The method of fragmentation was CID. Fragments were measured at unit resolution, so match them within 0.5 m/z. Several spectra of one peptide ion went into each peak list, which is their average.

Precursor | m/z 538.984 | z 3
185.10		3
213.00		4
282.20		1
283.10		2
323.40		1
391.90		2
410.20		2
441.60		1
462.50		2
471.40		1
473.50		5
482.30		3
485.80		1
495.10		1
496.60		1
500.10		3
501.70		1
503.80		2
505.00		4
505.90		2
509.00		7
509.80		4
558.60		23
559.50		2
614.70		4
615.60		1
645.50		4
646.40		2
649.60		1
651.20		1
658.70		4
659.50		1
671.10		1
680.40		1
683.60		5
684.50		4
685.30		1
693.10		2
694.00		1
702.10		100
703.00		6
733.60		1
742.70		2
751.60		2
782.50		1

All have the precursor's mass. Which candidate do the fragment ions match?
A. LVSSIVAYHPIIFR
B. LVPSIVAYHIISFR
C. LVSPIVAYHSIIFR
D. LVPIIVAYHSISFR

Candidate A. Number of matched b and y ions: 14 for A, 5 for B, 6 for C and 4 for D.

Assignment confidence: 99%
Peak identities:
mz,ion
185.10,a2+
213.00,b2+
482.30,b5-H2O+
500.10,b5+
509.00,y8++
558.60,y9++
614.70,y10++
702.10,y12++